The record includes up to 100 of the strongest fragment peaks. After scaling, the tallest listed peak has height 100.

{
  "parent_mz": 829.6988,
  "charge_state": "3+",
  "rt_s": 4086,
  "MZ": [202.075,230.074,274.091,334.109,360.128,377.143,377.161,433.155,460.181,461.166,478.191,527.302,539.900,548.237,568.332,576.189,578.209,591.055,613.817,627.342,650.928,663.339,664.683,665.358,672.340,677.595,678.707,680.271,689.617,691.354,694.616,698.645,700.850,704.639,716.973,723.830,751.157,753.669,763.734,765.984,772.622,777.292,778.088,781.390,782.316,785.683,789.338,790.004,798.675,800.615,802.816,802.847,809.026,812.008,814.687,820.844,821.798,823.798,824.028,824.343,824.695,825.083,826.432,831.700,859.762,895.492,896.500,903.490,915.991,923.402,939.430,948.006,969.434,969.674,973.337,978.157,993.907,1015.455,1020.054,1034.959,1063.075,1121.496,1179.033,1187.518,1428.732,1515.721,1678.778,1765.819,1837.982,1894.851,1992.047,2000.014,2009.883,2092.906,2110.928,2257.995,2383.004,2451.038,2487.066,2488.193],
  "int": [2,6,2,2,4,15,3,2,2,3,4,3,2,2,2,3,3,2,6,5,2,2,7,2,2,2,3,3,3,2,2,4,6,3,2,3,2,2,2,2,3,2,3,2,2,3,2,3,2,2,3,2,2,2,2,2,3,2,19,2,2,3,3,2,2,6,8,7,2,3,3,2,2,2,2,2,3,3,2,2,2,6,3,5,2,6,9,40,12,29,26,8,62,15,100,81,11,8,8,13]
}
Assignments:
- y5+, 627.342
- y7+ +YL, 903.490
- y9++ +WH, 613.817
- y11++ +SS, 700.850
- y12+ +D, 1515.721
- y13+ +Y, 1678.778
- y14+ +S, 1765.819
- y15+ +E, 1894.851
- y16+ +D, 2009.883
- y17+ +T, 2110.928
- y18+ +F, 2257.995
- b2+ +ND, 230.074
- b3+ +F, 377.143
- b4+ +T, 478.191
- y17-H2O+, 2092.906
- b4-H2O+, 460.181
- b4-NH3+, 461.166
- b5-NH3+, 576.189
- precursor+, 2487.066
- int. TDES, 433.155
Shortlist:
1. NDFTDESYDSSWHYLTHIEK [0.99]
Elemental formula: C111H151N27O39 | Mass error: +3.3 ppm | Explained intensity: 58% | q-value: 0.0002 | Protein: Complement component C7 (c7a, A0A6P6P9D4) | Residues: 250-269 | Observed mass: 2486.075 Da | Residues whose order the peaks leave open: N1-D2, W12-H13, Y14-L15, T16-K20

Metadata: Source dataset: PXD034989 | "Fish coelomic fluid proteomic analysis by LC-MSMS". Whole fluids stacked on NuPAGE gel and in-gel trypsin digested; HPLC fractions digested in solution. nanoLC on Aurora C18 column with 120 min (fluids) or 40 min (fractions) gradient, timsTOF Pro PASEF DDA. Protein digestion was performed with trypsin. Mass spectrometer: timsTOF Pro.